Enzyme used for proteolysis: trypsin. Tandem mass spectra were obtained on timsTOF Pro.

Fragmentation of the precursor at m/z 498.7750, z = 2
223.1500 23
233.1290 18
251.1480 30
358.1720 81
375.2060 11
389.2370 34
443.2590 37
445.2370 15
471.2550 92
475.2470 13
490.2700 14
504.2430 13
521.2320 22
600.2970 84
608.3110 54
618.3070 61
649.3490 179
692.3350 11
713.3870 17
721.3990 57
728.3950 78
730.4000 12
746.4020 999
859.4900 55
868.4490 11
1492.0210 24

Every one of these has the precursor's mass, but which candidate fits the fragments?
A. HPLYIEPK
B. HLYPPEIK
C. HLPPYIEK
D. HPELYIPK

HLPPYIEK (C). The number of matched b and y ions is 2 for A, 5 for B, 7 for C and 1 for D.

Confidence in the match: near certain, 99%
Fragment matches:
a2: 223.15
b2: 251.15
int(PPY): 358.17
y3: 389.24
int(LPPY): 471.26
int(PPYIE): 600.30
b5: 608.31
y5: 649.35
b6: 721.40
y6-H2O: 728.40
y6: 746.40
y7: 859.49